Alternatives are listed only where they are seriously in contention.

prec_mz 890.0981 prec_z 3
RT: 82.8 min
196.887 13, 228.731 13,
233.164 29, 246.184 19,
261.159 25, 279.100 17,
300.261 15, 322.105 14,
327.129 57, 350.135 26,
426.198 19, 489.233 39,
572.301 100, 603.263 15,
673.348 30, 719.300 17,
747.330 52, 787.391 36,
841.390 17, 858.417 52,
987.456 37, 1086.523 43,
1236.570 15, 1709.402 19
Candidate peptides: {"IFEGDANPLYDAYIVEANTPNDVK": "90%"}
Mods: none
Chemical formula: C120H178N28O41
Calculated monoisotopic mass: 2667.2704 Da
Error: +0.8 ppm
Bond coverage: 9 of 23
Source protein: Cell division protein FtsX (ftsX, A0A0H2UP94)
Taxon: Streptococcus pneumoniae
Neutral mass: 2667.272 Da
Order not fixed by the main ion series: I1-F2, E3-N7, P8-I14, P20-D22, V23-K24
Peaks accounted for:
a2 233.164
y2 246.184
b2 261.159
int PND 327.129
int YDA 350.135
int PNDV 426.198
int PLYD 489.233
y5 572.301
y6 673.348
b7 747.330
y7 787.391
y8-NH3 841.390
y8 858.417
y9 987.456
y10 1086.523

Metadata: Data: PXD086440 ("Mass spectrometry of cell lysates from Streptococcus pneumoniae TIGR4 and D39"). Species listed for the study: Streptococcus pneumoniae TIGR4 and Streptococcus pneumoniae D39. The sample: strain: TIGR4; genotype: wild type; material: cell lysate; extract: size-exclusion fractions 4-5, >10 kDa, SDS-PAGE band. The protease here was trypsin. The instrument used was Q Exactive HF.